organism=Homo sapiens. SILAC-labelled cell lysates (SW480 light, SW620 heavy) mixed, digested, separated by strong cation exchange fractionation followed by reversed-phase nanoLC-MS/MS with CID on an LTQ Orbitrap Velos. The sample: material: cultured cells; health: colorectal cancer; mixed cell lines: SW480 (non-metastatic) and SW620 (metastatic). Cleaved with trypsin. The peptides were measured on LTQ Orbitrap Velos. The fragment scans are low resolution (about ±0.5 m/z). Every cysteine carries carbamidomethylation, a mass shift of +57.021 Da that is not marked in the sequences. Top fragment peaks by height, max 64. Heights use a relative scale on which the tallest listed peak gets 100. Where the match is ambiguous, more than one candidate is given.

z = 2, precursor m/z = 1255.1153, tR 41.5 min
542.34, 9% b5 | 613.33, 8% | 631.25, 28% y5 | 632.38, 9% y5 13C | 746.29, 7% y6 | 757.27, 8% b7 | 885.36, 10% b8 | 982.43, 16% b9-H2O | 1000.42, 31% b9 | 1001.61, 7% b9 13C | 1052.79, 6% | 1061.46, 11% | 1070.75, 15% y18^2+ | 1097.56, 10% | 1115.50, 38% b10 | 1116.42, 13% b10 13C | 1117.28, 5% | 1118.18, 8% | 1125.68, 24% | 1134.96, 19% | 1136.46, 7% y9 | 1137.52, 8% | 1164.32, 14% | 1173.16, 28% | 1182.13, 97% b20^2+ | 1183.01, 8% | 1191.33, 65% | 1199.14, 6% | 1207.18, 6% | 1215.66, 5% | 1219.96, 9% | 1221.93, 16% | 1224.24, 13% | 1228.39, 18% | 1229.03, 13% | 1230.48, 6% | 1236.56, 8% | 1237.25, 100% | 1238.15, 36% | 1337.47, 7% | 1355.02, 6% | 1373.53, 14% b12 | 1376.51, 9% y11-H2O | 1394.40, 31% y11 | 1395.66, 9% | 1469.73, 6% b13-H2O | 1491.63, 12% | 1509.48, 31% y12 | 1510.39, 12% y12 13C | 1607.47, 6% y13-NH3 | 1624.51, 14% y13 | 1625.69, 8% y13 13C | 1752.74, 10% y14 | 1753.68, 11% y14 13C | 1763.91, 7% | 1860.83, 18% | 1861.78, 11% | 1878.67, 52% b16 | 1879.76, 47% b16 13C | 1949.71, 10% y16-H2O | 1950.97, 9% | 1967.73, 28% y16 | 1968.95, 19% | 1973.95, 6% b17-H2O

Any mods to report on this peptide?
Negative.

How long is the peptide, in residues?
The peptide has 21 residues.

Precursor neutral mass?
Take the m/z, subtract 1.00728, multiply what remains by 2, and you get 2508.216 Da.

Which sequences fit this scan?
IQKGDSKKDDEENYLDLFSHK - high

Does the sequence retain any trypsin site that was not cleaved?
3, after K3, K7 and K8.